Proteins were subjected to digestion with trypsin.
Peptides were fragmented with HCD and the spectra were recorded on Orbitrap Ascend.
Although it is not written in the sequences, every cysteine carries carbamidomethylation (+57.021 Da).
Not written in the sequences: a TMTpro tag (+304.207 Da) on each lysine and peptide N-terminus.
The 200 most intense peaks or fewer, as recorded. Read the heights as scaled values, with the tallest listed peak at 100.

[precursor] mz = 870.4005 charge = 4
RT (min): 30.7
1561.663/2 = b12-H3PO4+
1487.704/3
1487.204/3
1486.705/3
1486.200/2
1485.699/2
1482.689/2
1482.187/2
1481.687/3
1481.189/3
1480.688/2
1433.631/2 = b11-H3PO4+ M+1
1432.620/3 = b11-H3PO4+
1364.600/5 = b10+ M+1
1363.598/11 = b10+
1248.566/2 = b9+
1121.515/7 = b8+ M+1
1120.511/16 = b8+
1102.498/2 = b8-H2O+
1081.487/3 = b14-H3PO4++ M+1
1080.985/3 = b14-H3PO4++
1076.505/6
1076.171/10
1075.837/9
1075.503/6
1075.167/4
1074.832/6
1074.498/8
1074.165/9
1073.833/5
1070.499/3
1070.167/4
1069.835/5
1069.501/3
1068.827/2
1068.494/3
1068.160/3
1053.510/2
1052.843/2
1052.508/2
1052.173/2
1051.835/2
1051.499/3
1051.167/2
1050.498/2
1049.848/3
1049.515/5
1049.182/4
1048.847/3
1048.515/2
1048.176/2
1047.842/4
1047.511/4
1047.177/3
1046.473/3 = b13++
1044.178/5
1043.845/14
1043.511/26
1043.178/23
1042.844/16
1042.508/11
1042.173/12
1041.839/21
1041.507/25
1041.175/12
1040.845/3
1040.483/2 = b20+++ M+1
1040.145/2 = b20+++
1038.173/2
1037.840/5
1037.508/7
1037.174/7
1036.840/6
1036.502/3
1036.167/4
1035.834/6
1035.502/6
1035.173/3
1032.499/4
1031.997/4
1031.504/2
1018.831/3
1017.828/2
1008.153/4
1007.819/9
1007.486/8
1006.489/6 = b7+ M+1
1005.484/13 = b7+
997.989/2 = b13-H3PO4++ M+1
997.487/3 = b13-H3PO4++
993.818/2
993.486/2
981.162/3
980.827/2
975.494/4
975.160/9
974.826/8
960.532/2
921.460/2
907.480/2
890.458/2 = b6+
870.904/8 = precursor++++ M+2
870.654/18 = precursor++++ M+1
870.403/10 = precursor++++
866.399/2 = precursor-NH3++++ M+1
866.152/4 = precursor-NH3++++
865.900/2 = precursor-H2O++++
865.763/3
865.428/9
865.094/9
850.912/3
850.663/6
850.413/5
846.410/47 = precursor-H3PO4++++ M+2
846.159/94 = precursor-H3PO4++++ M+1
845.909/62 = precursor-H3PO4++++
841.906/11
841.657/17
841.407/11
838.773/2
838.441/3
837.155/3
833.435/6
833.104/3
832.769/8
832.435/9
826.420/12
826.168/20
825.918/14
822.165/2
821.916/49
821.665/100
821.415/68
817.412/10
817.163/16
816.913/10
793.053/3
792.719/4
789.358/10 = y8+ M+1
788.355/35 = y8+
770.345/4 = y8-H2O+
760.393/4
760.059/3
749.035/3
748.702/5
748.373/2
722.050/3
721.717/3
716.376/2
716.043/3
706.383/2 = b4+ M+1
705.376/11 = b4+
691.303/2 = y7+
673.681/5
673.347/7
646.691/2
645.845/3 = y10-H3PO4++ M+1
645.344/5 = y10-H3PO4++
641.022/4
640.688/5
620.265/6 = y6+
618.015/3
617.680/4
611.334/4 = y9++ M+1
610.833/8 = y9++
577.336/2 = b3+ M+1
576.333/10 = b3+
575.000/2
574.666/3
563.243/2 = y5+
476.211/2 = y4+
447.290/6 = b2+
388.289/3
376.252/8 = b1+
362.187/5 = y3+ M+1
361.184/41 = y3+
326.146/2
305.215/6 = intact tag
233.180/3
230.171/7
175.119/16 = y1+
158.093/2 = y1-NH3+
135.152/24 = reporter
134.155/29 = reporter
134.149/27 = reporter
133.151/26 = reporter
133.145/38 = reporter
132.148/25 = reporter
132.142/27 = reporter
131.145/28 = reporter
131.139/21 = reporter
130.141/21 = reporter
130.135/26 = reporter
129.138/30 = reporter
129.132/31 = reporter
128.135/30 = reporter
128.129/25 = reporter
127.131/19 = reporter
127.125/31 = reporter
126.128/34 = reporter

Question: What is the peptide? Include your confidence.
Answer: AAEEQGDDQDS(ph)EKS(ph)KPAGSDGER [confident, 99%]

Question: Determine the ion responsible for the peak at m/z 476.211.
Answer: m/z 476.211 is y4+: the last 4 residues (DGER), charge 1+.

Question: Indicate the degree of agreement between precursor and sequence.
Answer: Theoretical m/z 870.4012; mass error -0.8 ppm.

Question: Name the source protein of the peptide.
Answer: Heterogeneous nuclear ribonucleoprotein U-like protein 2 (HNRNPUL2, Q1KMD3), residues 175 to 197.